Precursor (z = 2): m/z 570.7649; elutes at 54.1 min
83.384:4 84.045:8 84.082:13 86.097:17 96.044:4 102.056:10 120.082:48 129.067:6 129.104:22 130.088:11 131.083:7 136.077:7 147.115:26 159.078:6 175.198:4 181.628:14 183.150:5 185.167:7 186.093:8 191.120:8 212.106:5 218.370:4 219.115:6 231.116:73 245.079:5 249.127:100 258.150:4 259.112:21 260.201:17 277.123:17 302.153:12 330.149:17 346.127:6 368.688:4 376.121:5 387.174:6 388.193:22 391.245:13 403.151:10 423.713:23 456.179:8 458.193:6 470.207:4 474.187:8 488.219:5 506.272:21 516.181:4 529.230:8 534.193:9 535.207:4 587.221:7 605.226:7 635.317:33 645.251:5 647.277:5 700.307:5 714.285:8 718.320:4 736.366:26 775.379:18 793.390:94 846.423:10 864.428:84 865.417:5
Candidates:
1. EFAGTEDMIK | very strong, 99%
Modified residues: none; Elemental formula: C49H77N11O18S; Mass error: -1.4 ppm; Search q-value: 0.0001; Observed mass: 1139.515 Da; Peptide ends: one end was not made by the enzyme; Order taken from the database: E1-F2
Peak assignments: immonium E-H2O (84.045), immonium K-NH3 (84.082), immonium L/I (86.097), a1 (102.056), immonium F (120.082), internal-AG (129.067), y1-H2O (129.104), y1-NH3 (130.088), internal-GT-CO (131.083), y1 (147.115), internal-GT (159.078), internal-FA-CO (191.120), internal-FA (219.115), internal-ED (245.079), a2 (249.127), b2-H2O (259.112), y2 (260.201), b2 (277.123), b3-H2O (330.149), y6^2 (368.688), internal-EDM (376.121), b4-H2O (387.174), y7-H2O^2 (388.193), y3 (391.245), internal-GTED (403.151), y8-H2O^2 (423.713), b5-H2O (488.219), y4 (506.272), y5 (635.317), y6 (736.366), y7-H2O (775.379), y7 (793.390), y8-H2O (846.423), y8 (864.428)

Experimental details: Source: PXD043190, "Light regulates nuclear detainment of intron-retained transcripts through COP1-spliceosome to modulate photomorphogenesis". Source organism: Arabidopsis thaliana. Sample details: genotype: DCS1 overexpression (YFP tag); treatment: immunoprecipitation bait DCS1 (YFP tag). Enzyme used for proteolysis: trypsin. For these measurements the instrument was Orbitrap Fusion and fragmentation was done by HCD.